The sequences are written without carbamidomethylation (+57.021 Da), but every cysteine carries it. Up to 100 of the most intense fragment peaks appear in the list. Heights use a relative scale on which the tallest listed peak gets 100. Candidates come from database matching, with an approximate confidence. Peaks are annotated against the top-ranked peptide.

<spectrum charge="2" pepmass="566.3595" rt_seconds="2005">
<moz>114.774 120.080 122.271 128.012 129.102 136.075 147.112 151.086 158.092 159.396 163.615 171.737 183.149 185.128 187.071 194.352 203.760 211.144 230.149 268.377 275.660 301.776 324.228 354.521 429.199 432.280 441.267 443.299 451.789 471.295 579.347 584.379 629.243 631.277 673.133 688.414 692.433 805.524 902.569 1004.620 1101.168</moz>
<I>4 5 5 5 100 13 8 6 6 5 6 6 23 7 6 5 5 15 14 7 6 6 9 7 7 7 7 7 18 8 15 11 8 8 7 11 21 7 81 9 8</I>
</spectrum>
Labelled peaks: y1 147.112 | y4 432.280 | y5 579.347 | y6 692.433 | y8 902.569 | y8++ 451.789 | b2 230.149 | y1-H2O 129.102 | int(PII) 324.228 | int(PIIF) 471.295 | int(PIIFL) 584.379 | Imm-F 120.080
Proposed sequence: KTPIIFLTAK
Estimated confidence: high
Could also be: n/a
Mods: none
Elemental formula: C55H94N12O13
Precursor mass error: -1.7 ppm
Cleavages seen: 5 of 9
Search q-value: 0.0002
Organism: Flavobacterium johnsoniae
Stretches of unproven order: K1-T2, P3-I4, L7-A9

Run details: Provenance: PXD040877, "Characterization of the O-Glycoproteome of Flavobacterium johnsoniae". Taxonomy: Flavobacterium johnsoniae UW101. Experimental condition: strain: UW101; extract: SDS-PAGE gel bands, trypsin digest. Peptides were produced with trypsin as the protease. The experiment used Orbitrap Fusion Lumos as its mass spectrometer.